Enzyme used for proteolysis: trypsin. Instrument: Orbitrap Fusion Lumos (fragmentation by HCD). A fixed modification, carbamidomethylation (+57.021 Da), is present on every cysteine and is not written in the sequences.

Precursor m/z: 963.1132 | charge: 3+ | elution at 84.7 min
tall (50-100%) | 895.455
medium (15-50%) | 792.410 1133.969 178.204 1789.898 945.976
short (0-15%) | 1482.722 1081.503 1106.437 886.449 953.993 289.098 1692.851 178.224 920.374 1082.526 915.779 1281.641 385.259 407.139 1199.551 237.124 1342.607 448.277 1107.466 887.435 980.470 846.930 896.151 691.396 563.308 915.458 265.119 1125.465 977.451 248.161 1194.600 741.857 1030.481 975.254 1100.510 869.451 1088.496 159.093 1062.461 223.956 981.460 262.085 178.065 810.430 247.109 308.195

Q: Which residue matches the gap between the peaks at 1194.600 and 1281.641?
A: The observed gap, 87.041, agrees with the residue mass of serine (S), 87.032.

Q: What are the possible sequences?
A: YTCQGNSWTPPISNSLTCEKDSLTK
Confidence: confident

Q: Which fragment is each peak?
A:
159.093,immonium W
237.124,a2
247.109,b2-H2O
248.161,y2
262.085,int TC
265.119,b2
289.098,int CQ
308.195,int PPI
407.139,b3-H2O
448.277,y4
563.308,y5
691.396,y6
741.857,y13^2+
846.930,y15^2+
886.449,y16-H2O^2+
895.455,y16^2+
945.976,y17^2+
980.470,y8
1081.503,y9
1082.526,y19^2+
1194.600,y10
1281.641,y11
1482.722,y13
1692.851,y15
1789.898,y16